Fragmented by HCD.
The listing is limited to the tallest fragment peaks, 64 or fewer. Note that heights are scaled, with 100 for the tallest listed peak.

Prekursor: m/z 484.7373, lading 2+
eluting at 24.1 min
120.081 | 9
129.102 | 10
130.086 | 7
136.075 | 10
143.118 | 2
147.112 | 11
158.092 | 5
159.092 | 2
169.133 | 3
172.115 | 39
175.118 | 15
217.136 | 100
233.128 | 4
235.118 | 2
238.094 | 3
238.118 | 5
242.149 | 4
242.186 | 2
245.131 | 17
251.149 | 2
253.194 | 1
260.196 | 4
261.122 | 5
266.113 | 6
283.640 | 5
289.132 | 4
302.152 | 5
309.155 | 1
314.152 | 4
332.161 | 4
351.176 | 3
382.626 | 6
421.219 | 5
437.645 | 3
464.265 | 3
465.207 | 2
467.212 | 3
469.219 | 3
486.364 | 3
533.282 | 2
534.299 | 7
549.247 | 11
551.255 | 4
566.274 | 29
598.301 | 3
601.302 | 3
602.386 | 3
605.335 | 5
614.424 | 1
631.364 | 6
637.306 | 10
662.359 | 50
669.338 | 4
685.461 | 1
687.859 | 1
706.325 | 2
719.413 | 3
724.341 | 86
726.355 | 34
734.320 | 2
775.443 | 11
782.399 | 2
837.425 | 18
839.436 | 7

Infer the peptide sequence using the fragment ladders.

A precursor at m/z 484.7373 with charge 2+ means a neutral mass of 967.460 Da.

y ions: C-terminus first, starting mass water plus a proton (19.018):
y1 175.118: +156.100 = R
y3 469.219: +294.101 = a gap that could be F + M(+15.99), or M + Y
y4 566.274: +97.055 = P
y5 637.306: +71.032 = A
y6 724.341: +87.035 = S
y7 837.425: +113.084 = L/I
How far from the last y ion to MH+? 131.04 = M

b ions: N-terminus first, starting mass one proton (1.007):
b2 245.131: +244.124 = a gap that could be F + P, or L/I + M
b3 332.161: +87.030 = S

These singly charged ions give only part of the sequence: MLSAP<294.101>R. Read L as L or I.

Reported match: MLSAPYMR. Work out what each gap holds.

294.101 = YM (calculated 294.104)
Calculated mass 967.462 Da; observed 967.460 Da.

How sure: very high, 99%
Peak labels:
mz,ion
136.075,imm(Y)
158.092,y_1-NH3
175.118,y_1
217.136,a_2
233.128,int PY-CO
245.131,b_2
261.122,int PY
283.640,y_4^2
289.132,y_2-NH3
314.152,b_3-H2O
332.161,b_3
469.219,y_3
549.247,y_4-NH3
566.274,y_4
637.306,y_5
706.325,y_6-H2O
724.341,y_6
837.425,y_7